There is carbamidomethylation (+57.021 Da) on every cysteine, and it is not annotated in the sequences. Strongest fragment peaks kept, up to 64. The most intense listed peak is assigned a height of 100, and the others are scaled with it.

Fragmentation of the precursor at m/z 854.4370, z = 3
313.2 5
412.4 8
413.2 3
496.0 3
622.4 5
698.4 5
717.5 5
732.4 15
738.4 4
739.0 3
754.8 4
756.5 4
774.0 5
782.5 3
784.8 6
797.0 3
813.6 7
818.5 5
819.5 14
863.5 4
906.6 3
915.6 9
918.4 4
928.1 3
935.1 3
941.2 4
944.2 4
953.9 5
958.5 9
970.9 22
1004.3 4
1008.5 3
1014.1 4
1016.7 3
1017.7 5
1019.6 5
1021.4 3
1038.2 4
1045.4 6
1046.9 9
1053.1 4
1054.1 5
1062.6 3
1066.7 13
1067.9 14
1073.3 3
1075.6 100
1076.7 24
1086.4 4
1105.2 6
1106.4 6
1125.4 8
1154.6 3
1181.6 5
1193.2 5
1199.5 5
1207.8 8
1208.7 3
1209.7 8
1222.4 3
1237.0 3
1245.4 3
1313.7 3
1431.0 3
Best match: AQLVPLPPSTYVEFTVSGTD(-18.01)CVAK, probability 25%; or AQLVPLPPSTYVEFTVSGT(-18.01)DCVAK, probability 15%; or other, probability 60%
The site of the modification is ambiguous.
Precursor neutral mass: 2560.289 Da
Peak labels, taking the likeliest candidate: 313.2: b3; 412.4: b4; 413.2: b4 isotope; 622.4: b6; 732.4: y7; 819.5: y8; 915.6: b17^2+; 918.4: y9; 944.2: b18^2+; 970.9: y18^2+; 1019.6: y10; 1066.7: y20-18^2+; 1075.6: y20^2+; 1125.4: y21^2+

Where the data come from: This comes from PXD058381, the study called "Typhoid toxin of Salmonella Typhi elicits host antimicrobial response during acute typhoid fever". Organism: Homo sapiens. Sample conditions: material: blood plasma, immunodepleted of 14 abundant proteins. Protein cleavage by trypsin. The measurements used LTQ Orbitrap Elite as the mass spectrometer and CID for fragmentation. Fragments were measured at unit resolution, so match them within 0.5 m/z.